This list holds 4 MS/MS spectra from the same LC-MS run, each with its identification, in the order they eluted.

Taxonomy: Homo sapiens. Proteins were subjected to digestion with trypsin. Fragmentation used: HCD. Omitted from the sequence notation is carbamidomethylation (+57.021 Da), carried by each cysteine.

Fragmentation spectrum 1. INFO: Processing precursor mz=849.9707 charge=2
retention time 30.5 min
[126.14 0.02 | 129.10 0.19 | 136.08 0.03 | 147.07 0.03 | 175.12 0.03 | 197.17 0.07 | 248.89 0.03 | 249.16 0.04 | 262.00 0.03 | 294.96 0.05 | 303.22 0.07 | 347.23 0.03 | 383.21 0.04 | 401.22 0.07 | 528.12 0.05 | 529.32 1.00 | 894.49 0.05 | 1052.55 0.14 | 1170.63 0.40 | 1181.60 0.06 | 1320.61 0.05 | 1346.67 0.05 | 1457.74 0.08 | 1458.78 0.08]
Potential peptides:
1. KILYEGTHLDPERK (0.90)
Observed mass: 1697.927 Da
Peak assignments:
129.10 y1-H2O
136.08 immonium Y
303.22 y2
383.21 internal PER
529.32 y4
894.49 y7
1052.55 y9
1170.63 b10
1181.60 y10
1457.74 y12

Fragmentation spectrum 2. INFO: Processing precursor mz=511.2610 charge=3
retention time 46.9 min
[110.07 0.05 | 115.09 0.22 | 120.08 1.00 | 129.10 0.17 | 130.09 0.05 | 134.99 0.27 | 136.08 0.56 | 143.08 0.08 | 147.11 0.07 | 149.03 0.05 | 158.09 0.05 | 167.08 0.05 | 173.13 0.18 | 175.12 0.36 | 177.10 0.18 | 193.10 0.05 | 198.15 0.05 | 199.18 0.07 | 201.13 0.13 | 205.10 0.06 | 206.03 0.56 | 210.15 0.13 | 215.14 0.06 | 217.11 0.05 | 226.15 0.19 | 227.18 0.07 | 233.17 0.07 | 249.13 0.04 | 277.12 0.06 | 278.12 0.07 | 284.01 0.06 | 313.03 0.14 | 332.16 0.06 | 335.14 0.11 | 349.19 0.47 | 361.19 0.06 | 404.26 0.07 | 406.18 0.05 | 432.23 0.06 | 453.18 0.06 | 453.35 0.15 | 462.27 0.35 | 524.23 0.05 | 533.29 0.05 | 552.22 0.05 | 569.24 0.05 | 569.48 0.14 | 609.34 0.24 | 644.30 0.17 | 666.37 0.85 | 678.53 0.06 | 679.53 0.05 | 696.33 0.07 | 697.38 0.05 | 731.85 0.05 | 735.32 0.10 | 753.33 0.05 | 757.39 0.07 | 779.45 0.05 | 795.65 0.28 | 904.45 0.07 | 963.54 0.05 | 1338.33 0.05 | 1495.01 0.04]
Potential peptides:
1. YNGYAPSIGFLSSR (0.99)
Observed mass: 1530.761 Da
Peak assignments:
120.08 immonium F
136.08 immonium Y
158.09 y1-NH3
173.13 internal SI-CO
175.12 y1
177.10 internal GF-CO
201.13 internal SI
205.10 internal GF
278.12 b2
332.16 y3-NH3
335.14 b3
349.19 y3
406.18 internal NGYA
462.27 y4
552.22 b5-NH3
569.24 b5
609.34 y5
666.37 y6
735.32 b7-H2O
753.33 b7
779.45 y7
963.54 y9

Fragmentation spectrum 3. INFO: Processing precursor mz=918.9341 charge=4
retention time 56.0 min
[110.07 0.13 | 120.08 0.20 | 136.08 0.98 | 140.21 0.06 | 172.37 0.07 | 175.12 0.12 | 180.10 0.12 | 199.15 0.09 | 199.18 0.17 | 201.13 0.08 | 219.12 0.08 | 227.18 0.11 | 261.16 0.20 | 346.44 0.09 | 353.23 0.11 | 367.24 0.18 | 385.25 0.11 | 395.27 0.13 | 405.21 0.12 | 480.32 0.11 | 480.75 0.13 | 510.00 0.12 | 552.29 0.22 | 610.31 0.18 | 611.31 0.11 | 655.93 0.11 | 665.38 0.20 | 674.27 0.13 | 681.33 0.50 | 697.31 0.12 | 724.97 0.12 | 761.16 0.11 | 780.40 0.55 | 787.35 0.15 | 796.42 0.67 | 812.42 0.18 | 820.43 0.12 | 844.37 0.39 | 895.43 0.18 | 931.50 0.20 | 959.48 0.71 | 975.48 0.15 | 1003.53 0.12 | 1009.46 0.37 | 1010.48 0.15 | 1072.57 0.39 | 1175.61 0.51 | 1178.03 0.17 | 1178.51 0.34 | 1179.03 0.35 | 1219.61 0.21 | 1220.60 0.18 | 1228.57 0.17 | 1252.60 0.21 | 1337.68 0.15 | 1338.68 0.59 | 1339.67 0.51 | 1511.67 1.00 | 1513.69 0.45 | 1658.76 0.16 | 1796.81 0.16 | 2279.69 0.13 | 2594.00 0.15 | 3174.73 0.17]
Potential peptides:
1. PVRPSGAMYLM(+15.99)VGIEMEHFPEFENDVEFTER (0.98)
Observed mass: 3671.707 Da
Peak assignments:
110.07 immonium H
120.08 immonium F
136.08 immonium Y
175.12 y1
353.23 b3
405.21 y3
552.29 y4
610.31 b11++
665.38 b7
681.33 y5
780.40 y6
796.42 b8
895.43 y7
931.50 a9
959.48 b9
1009.46 y8
1072.57 b10
1178.03 y19++
1219.61 b11
1511.67 y12
1658.76 y13

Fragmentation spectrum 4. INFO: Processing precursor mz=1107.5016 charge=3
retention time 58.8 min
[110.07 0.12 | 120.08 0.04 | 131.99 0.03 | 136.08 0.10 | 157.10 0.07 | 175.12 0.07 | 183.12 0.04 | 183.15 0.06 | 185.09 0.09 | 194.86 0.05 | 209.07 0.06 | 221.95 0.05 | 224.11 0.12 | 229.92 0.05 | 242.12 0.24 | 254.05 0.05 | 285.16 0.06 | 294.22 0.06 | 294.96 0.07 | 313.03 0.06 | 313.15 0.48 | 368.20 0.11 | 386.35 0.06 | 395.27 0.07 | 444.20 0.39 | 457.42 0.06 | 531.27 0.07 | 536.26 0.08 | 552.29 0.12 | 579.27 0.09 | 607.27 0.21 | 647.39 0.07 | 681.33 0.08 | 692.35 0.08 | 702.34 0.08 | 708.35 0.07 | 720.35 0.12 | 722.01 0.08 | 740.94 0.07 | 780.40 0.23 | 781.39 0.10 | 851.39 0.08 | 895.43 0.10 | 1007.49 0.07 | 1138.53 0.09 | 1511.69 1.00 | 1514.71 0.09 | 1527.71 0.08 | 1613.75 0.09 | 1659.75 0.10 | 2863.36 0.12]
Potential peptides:
1. PSGAMYLMVGIEM(+15.99)EHFPEFENDVEFTER (0.90)
Observed mass: 3319.483 Da
Peak assignments:
110.07 immonium H
120.08 immonium F
136.08 immonium Y
157.10 a2
175.12 y1
185.09 b2
224.11 b3-H2O
242.12 b3
285.16 a4
313.15 b4
444.20 b5
552.29 y4
579.27 a6
607.27 b6
681.33 y5
702.34 b7-H2O
720.35 b7
780.40 y6
851.39 b8
895.43 y7
1007.49 b10
1138.53 y9
1511.69 y12